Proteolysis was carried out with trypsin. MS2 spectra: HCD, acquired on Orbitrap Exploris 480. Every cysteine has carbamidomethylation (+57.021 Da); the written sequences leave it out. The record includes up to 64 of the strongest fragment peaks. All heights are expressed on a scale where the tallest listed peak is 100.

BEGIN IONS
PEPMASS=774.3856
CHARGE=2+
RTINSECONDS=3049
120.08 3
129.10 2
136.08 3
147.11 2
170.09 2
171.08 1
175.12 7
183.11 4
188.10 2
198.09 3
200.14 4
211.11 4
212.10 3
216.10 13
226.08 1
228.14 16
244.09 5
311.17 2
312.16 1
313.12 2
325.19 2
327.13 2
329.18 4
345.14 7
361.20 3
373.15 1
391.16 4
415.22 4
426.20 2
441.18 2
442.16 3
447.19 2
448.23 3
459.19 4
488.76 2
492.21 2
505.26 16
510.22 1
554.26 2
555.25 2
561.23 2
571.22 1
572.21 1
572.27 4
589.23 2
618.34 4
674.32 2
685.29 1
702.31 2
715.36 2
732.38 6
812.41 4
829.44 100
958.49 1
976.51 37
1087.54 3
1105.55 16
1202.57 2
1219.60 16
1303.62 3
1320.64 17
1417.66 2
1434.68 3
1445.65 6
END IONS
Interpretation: INTNEFPNIGSWR
Chance of being right: 0.99
Modifications: none
Elemental formula: C69H102N20O21
Error: +2.5 ppm
Explained intensity: 90%
Bonds covered: 12 of 12
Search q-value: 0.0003
Observed mass: 1546.757 Da
Peptide ends: one end was not made by the enzyme
Order taken from the database: none
Peak assignments:
175.12: y1
361.20: y2
448.23: y3
505.26: y4
618.34: y5
732.38: y6
829.44: y7
415.22: y7^2+
976.51: y8
488.76: y8^2+
1105.55: y9
1219.60: y10
1320.64: y11
1434.68: y12
228.14: b2
329.18: b3
572.27: b5
715.36: y6-NH3
812.41: y7-NH3
958.49: y8-H2O
1087.54: y9-H2O
1202.57: y10-NH3
1303.62: y11-NH3
1417.66: y12-NH3
211.11: b2-NH3
311.17: b3-H2O
312.16: b3-NH3
426.20: b4-NH3
554.26: b5-H2O
555.25: b5-NH3
702.31: b6-NH3
200.14: a2
188.10: internal NT-CO
198.09: internal NT-H2O
212.10: internal PN
216.10: internal NT
226.08: internal NE-H2O
244.09: internal NE
325.19: internal PNI
327.13: internal TNE-H2O
345.14: internal TNE
373.15: internal NEF-H2O
391.16: internal NEF
459.19: internal NTNE
492.21: internal TNEF
120.08: immonium F